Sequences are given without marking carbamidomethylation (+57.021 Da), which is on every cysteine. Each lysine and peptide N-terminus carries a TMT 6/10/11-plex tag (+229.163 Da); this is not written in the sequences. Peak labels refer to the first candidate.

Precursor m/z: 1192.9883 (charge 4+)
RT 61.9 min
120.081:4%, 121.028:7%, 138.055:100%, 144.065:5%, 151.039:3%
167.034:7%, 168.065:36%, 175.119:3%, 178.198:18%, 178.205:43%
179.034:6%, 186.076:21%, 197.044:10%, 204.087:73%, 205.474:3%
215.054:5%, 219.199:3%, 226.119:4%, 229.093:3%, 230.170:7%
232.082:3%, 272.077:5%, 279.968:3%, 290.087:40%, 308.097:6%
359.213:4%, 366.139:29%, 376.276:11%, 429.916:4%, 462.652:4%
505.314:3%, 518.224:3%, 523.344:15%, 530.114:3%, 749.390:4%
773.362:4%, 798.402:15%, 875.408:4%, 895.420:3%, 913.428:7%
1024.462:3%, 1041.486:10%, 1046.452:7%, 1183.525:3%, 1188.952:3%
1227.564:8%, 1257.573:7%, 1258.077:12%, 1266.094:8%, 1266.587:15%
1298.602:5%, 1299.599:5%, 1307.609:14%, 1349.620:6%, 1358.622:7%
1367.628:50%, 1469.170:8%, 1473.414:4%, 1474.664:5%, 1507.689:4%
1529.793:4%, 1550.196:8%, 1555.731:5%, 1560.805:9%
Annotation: immonium F 120.081, HexNAc fragment 138.055, HexNAc fragment 144.065, HexNAc-2H2O 168.065, HexNAc-H2O 186.076, HexNAc 204.087, tag ion 230.170, NeuGc-H2O 290.087, NeuGc 308.097, b1+ 359.213, HexHexNAc 366.139, y1+ 376.276, y2+ 523.344, y4+ 798.402, y5-H2O+ 895.420, y5+ 913.428, y6-NH3+ 1024.462, y6+ 1041.486, y7+ 1227.564, Y0++ 1266.094, Y0++ isotope 1266.587, y8+ 1298.602, y8+ isotope 1299.599, Y1++ 1367.628, Y2++ 1469.170, Y3++ 1550.196, y11+ 1555.731
Interpretation: EGN[Glycan:HexNAc4Hex5NeuGc2]CSAQSGLAWQDCDFK at M+1
Probability correct: 90%
Chemical formula: C185[13C]8H301N33[15N]2O99S2
Theoretical neutral mass: 4766.9245 Da
Intensity explained: 68%
Backbone bonds with an ion: 9 of 17
Taxon: Mus musculus
Precursor neutral mass: 4767.924 Da (M+1 peak)
Residues the ladder does not order: G2-Q7, S8-L10, C15-D16

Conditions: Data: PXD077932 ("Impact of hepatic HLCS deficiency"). Source species: Mus musculus. Experimental condition: run type: fraction series; material: liver; genotype: Hlcs floxed; time: 24 h fasted; tmt mix: eGFP-injected control and iCre-injected Hlcs liver knockout; fraction: 20. The digestion used trypsin. Instrument used: Orbitrap Fusion Lumos. Fragmentation used: HCD.